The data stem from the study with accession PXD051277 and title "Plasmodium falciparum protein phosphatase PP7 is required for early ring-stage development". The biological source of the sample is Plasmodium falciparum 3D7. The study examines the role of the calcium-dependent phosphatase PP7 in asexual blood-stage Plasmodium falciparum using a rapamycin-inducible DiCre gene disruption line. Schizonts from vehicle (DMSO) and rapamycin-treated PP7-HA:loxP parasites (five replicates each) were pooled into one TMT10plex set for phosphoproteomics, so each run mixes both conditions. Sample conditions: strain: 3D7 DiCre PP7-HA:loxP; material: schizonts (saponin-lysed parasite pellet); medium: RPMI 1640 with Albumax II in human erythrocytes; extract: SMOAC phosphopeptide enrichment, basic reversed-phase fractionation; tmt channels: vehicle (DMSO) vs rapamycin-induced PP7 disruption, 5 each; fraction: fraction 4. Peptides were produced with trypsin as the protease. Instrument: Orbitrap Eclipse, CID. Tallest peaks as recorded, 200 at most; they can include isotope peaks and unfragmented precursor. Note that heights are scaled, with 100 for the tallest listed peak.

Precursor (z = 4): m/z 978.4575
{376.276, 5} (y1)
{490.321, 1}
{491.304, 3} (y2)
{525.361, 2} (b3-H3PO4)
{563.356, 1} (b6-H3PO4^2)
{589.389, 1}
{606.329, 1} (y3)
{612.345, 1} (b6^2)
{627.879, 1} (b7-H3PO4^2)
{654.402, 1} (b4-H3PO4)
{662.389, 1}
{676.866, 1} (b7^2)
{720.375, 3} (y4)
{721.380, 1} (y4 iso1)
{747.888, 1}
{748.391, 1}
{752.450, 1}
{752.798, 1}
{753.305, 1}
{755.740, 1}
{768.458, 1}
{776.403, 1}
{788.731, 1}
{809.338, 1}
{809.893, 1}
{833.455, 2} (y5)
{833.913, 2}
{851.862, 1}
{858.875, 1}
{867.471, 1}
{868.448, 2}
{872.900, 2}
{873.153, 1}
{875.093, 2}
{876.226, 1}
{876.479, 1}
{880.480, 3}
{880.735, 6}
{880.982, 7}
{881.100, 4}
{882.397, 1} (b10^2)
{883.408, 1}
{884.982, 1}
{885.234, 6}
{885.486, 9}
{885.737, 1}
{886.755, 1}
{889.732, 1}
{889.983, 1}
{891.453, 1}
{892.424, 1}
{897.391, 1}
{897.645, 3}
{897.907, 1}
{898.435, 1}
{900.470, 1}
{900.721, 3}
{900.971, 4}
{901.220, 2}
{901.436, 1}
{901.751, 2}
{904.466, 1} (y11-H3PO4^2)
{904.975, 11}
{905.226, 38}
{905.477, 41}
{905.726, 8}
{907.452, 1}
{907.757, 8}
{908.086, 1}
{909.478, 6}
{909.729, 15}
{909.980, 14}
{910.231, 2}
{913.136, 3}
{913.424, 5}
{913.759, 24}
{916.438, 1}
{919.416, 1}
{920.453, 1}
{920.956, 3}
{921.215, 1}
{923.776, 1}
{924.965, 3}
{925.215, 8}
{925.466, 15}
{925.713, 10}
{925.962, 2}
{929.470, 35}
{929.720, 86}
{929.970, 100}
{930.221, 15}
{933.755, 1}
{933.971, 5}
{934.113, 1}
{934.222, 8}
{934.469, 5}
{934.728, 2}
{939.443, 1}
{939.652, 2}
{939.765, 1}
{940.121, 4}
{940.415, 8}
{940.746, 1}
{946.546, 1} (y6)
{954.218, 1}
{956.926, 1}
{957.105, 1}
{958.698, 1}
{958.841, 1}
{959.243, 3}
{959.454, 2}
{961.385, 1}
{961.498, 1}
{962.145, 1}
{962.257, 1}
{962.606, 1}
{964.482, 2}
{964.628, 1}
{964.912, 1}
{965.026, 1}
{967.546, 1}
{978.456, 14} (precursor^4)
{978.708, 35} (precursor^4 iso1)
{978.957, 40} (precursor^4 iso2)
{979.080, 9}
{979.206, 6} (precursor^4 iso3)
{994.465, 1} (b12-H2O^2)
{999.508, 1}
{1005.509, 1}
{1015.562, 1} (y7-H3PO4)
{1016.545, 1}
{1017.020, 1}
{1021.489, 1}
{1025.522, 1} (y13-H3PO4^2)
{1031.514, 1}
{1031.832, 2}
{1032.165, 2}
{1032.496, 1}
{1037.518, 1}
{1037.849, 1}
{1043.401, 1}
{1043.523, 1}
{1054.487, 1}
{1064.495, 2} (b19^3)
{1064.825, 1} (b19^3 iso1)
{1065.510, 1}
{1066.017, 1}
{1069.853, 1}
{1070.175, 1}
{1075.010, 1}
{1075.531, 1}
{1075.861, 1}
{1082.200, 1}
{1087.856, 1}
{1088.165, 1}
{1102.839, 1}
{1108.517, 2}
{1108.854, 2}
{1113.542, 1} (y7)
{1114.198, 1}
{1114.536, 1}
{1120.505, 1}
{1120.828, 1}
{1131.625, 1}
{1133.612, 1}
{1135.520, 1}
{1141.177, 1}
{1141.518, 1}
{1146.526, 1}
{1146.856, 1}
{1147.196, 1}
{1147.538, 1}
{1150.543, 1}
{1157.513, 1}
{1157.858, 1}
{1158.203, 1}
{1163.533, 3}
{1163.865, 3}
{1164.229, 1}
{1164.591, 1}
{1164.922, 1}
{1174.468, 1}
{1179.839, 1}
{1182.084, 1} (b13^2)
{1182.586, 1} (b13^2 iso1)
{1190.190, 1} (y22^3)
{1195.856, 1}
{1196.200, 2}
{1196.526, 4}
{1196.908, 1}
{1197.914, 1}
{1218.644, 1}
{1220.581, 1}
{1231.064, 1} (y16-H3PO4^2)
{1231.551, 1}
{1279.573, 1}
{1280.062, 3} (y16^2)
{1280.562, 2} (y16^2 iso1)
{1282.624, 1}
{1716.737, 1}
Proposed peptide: (+229.16)-IIS(+79.97)EK(+229.16)NES(+79.97)EDEIK(+229.16)S(+79.97)MHS(+79.97)LLNDDK(+229.16)
Confidence in the match: 50%